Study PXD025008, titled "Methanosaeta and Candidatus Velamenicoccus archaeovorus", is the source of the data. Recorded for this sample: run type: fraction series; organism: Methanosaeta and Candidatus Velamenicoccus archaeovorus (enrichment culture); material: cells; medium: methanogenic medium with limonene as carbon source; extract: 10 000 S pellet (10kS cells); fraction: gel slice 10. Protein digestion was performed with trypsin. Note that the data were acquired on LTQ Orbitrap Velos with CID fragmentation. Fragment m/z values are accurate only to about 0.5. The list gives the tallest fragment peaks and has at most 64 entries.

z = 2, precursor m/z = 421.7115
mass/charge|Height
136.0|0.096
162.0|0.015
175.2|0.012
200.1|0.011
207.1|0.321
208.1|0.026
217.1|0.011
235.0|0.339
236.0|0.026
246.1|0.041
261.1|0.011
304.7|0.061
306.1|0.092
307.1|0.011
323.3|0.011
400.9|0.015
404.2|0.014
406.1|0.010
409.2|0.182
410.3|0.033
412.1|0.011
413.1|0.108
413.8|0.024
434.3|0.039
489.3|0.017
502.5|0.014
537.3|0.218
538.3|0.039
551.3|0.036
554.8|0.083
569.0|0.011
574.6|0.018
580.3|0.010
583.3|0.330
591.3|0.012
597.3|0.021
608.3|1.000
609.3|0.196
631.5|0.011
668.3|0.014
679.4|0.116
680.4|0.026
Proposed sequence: YAAQYAR
Certainty: 99%
PTMs: none; Molecular formula: C38H55N11O11; Calculated mass: 841.4083 Da; Bond coverage: 5 of 6; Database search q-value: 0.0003; Order taken from the database: A6-R7
Fragment ions: 246.1 -> y2 +AR, 409.2 -> y3 +Y, 537.3 -> y4 +Q, 608.3 -> y5 +A, 304.7 -> y5^2+, 679.4 -> y6 +A, 235.0 -> b2 +YA, 306.1 -> b3 +A, 434.3 -> b4 +Q, 597.3 -> b5 +Y, 207.1 -> a2, 410.3 -> y3 13C, 538.3 -> y4 13C, 609.3 -> y5 13C, 680.4 -> y6 13C